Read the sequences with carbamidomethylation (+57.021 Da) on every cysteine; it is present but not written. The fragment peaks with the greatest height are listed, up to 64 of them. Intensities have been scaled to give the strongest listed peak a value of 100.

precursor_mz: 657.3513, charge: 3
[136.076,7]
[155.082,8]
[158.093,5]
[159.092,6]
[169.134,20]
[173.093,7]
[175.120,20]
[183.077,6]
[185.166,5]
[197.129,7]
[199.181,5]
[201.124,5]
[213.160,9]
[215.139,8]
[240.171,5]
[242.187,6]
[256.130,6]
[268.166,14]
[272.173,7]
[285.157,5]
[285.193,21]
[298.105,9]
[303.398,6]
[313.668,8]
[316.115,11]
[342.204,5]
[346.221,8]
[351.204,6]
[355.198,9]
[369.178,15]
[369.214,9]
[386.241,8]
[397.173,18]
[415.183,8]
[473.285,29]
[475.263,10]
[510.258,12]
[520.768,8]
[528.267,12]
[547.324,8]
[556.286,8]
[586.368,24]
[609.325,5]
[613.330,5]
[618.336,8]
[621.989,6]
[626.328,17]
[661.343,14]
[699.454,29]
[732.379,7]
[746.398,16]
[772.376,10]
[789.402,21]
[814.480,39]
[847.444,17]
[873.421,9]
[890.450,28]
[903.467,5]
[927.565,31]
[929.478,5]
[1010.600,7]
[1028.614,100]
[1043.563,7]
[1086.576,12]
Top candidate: EADVLVVTGPVTGAWEK[+43.0058]R
Match probability: 90%
Next best: none
Calculated monoisotopic mass: 1969.0269 Da; Mass error: +2.6 ppm; Residues whose order the peaks leave open: E1-D3, V6-G9, P10-V11
Annotated peaks: 158.093 [y1-17], 159.092 [imm. W], 173.093 [a2], 175.120 [y1], 183.077 [b2-18], 256.130 [int. TGP], 298.105 [b3-18], 316.115 [b3], 346.221 [y2], 355.198 [int. VTGP], 397.173 [b4-18], 415.183 [b4], 475.263 [y3], 510.258 [b5-18], 528.267 [b5], 609.325 [b6-18], 661.343 [y4], 732.379 [y5], 772.376 [y6-17], 789.402 [y6], 873.421 [y7-17], 890.450 [y7], 1086.576 [y9]

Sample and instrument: Sample source (organism): Methanococcus maripaludis. Sample conditions: strain: JJ (DSM 2067); genome: CP026606; material: cells; medium: McSe medium. Proteins were proteolysed with trypsin. Peptides were fragmented with HCD and the spectra were recorded on Q Exactive.